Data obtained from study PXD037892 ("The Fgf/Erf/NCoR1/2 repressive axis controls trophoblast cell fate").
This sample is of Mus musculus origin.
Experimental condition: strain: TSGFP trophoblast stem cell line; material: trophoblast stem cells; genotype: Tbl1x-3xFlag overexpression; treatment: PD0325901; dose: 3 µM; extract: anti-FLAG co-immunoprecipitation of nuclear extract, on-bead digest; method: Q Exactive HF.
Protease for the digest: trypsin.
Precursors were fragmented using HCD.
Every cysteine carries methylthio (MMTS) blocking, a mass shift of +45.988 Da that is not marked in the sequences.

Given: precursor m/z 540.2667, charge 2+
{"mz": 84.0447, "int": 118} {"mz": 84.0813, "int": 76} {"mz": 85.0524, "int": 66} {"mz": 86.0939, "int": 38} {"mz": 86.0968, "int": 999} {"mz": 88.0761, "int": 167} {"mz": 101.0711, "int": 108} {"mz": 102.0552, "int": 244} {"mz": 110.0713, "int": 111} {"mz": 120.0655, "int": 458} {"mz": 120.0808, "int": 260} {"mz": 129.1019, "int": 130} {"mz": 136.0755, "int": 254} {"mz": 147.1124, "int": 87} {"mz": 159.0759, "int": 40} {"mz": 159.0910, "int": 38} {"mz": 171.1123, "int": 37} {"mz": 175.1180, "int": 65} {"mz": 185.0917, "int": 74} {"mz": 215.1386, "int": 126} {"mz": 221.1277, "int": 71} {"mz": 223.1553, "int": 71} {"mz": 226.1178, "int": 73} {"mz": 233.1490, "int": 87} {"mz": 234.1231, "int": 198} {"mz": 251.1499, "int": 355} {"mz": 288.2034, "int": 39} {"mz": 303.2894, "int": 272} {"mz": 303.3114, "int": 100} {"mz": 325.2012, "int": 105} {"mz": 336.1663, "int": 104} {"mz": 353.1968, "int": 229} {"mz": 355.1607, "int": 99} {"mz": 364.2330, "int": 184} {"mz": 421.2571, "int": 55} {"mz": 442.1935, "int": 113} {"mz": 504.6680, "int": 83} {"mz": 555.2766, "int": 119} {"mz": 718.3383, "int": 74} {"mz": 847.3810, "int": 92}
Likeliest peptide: SPQELYELT
Est. probability: 99%
Lower-ranked matches: none
PTMs: none
Elemental formula: C48H74N10O18
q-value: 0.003
Source protein: E3 ubiquitin-protein ligase TRIP12 (Trip12, G5E870)
Protein positions: 726-734
Organism: Mus musculus
Cleavage: one end was not made by the enzyme
Stretches of unproven order: S1-P2, Q3-E4
Annotation: 120.0655 (y1+), 233.1490 (y2+), 185.0917 (b2+), 442.1935 (b4+), 555.2766 (b5+), 718.3383 (b6+), 847.3810 (b7+), 102.0552 (y1-H2O+), 215.1386 (y2-H2O+), 226.1178 (int. PQ), 355.1607 (int. PQE), 84.0447 (immonium E-H2O), 86.0968 (immonium L/I), 101.0711 (immonium Q), 136.0755 (immonium Y)